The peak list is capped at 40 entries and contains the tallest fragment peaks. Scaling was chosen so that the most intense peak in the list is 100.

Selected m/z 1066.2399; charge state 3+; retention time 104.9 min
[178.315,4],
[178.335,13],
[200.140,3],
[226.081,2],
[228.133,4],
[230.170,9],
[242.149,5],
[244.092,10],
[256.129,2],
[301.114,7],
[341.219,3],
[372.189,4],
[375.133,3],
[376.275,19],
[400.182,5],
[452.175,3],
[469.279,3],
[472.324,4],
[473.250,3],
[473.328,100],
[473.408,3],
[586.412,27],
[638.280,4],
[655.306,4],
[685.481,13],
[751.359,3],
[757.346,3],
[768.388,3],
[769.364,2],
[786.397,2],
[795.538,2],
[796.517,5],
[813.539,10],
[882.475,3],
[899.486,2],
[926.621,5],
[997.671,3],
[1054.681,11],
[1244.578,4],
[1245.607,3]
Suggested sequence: NEGVSSVLLGASNADQLMENIGAIQVLPK[+229.1629]
P(correct): 0.90
Modifications: a TMT 6/10/11-plex tag on K29 | Molecular formula: C135[13C]4H235N36[15N]O46S | Mass error: -1.0 ppm | Share of listed intensity explained: 82% | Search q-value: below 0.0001 | Species: Homo sapiens | Residues whose order the peaks leave open: N1-E2, S5-L8, G10-I21, G22-A23
Assignments:
200.140 int(NI-CO)
226.081 b(2)-H2O
228.133 int(NI)
230.170 intact tag
242.149 int(QL)
244.092 b(2)
301.114 b(3)
341.219 int(IQV)
372.189 a(4)
375.133 int(MEN)
376.275 y(1)
400.182 b(4)
473.328 y(2)
586.412 y(3)
655.306 b(7)-H2O
685.481 y(4)
768.388 b(8)-H2O
769.364 b(8)-NH3
786.397 b(8)
796.517 y(5)-NH3
813.539 y(5)
899.486 b(9)
926.621 y(6)
1054.681 y(8)

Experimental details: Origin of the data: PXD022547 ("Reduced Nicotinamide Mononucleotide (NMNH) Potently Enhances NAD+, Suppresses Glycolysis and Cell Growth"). Organism: Homo sapiens. Sample conditions: material: cultured cells. The enzyme used for digestion was trypsin. Fragmentation was carried out by HCD, with Orbitrap Fusion Lumos as the instrument.